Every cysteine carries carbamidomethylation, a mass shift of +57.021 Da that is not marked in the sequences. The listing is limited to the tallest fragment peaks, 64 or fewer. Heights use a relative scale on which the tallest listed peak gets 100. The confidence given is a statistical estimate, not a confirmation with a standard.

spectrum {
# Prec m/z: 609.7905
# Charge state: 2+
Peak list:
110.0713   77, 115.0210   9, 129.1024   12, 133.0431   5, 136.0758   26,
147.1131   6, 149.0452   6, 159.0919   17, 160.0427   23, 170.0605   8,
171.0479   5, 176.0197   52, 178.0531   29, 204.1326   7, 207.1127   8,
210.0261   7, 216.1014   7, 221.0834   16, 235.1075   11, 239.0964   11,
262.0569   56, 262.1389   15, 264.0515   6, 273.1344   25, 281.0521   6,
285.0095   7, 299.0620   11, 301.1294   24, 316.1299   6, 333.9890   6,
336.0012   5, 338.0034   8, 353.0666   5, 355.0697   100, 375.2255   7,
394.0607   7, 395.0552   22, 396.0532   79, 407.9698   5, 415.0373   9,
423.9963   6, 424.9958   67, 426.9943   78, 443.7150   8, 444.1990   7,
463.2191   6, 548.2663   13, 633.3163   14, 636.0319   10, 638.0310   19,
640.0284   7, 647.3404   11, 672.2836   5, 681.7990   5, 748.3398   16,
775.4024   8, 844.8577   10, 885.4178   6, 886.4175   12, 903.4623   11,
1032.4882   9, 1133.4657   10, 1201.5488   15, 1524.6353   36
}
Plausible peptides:
1. WEQQVSAADGK (prob. 0.90)
Modifications: none
Elemental formula: C52H79N15O19
Calculated monoisotopic mass: 1217.5677 Da
Error: -1.0 ppm
Matched intensity: 11%
Bond coverage: 7 of 10
Species: Homo sapiens
Neutral mass: 1217.566 Da
Residues the ladder does not order: S6-D9
Peak identities: 129.1024 (y1-H2O), 147.1131 (y1), 159.0919 (imm(W)), 204.1326 (y2), 316.1299 (b2), 443.7150 (y9-NH3²⁺), 548.2663 (y6), 647.3404 (y7), 775.4024 (y8), 886.4175 (y9-NH3), 903.4623 (y9), 1032.4882 (y10)

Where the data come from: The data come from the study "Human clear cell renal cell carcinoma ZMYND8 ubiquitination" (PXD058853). Origin (species): Homo sapiens. Proteins were proteolysed with trypsin. Data were collected on LTQ Orbitrap Elite. Note that fragments of known charge are reported as if singly charged.